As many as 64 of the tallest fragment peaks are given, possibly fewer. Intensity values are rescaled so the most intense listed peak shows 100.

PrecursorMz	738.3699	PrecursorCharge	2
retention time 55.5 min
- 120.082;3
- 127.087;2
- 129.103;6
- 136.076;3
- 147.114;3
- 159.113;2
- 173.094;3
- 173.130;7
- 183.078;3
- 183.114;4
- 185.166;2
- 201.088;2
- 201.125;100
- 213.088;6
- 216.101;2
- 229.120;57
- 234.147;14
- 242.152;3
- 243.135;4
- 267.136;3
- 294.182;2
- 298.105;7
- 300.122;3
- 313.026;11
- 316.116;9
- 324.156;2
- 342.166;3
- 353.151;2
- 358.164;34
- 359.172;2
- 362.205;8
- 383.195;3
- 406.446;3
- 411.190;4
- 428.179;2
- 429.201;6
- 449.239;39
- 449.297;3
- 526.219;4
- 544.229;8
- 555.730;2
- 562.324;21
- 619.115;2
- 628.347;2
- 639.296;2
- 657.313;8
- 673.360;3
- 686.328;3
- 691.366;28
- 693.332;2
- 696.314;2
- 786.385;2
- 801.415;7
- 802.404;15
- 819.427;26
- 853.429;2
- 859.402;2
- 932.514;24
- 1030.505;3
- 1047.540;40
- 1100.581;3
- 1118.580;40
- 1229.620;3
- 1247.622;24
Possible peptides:
#1 DLEADLQELSQSK - 0.99
Modifications: none
Elemental formula: C61H102N16O26
Cleavages seen: 11 of 12
From protein: X antigen family member 3 (XAGE3, Q8WTP9)
Protein positions: 65-77
Species: Homo sapiens
Stretches of unproven order: D1-L2
Fragment annotation: 129.10 -> y1-18, 147.11 -> y1, 173.09 -> internal-EA-28, 183.08 -> internal-EA-18, 201.09 -> internal-EA, 201.13 -> a2, 216.10 -> internal-SQ, 229.12 -> b2, 234.15 -> y2, 242.15 -> internal-LQ, 243.14 -> internal-LE, 298.11 -> internal-EAD-18, 316.12 -> internal-EAD, 358.16 -> b3, 362.21 -> y3, 411.19 -> b4-18, 429.20 -> b4, 449.24 -> y4, 526.22 -> b5-18, 544.23 -> b5, 562.32 -> y5, 657.31 -> b6, 673.36 -> y6-18, 691.37 -> y6, 801.42 -> y7-18, 802.40 -> y7-17, 819.43 -> y7, 932.51 -> y8, 1030.51 -> y9-17, 1047.54 -> y9, 1118.58 -> y10, 1229.62 -> y11-18, 1247.62 -> y11

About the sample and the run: The sample was taken from Homo sapiens. Fragmentation = HCD.